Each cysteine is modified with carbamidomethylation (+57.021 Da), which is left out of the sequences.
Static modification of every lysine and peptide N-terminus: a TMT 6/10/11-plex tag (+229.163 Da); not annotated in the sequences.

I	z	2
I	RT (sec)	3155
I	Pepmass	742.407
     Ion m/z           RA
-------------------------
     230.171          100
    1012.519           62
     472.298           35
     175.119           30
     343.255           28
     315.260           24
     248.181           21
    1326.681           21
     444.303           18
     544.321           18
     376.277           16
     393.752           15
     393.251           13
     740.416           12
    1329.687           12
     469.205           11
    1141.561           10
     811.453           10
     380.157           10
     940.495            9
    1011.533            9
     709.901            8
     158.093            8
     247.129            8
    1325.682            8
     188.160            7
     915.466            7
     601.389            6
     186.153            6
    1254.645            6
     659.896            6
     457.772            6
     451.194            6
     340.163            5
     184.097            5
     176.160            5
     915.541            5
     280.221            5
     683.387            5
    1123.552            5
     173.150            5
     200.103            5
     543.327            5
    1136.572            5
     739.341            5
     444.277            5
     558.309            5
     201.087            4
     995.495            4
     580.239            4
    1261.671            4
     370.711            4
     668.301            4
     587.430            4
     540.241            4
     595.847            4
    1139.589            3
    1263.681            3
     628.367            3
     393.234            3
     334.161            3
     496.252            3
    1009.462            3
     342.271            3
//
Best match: LEPGGGAEAQAVR
Certainty: 99%
Next best: -
Modifications: only the fixed ones; Molecular formula: C60[13C]4H107N18[15N]O21; Theoretical neutral mass: 1482.7993 Da; Share of listed intensity explained: 60%; Protein match: Filamin-C (Flnc, Q8VHX6); Protein positions: 1016-1028; Precursor neutral mass: 1482.799 Da
Ion assignments: y1-NH3 (158.093) | y1 (175.119) | int AQ (200.103) | int AE (201.087) | intact tag (230.171) | a1 (315.260) | int PGGGA (340.163) | b1 (343.255) | a2 (444.303) | int PGGGAE (469.205) | b2 (472.298) | y5 (544.321) | b6 (740.416) | b7 (811.453) | y10 (915.466) | b8 (940.495) | y11-NH3 (995.495) | b9 (1011.533) | y11 (1012.519) | y12-H2O (1123.552) | b10 (1139.589) | y12 (1141.561)

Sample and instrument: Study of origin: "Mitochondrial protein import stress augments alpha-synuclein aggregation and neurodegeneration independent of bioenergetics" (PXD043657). The sample was sourced from Mus musculus. Recorded for this sample: material: spinal cord, Triton X-100 insoluble fraction; extract: 0.5% Triton X-100 insoluble fraction. Cleavage enzyme: trypsin. Acquisition was done on Orbitrap Fusion Lumos.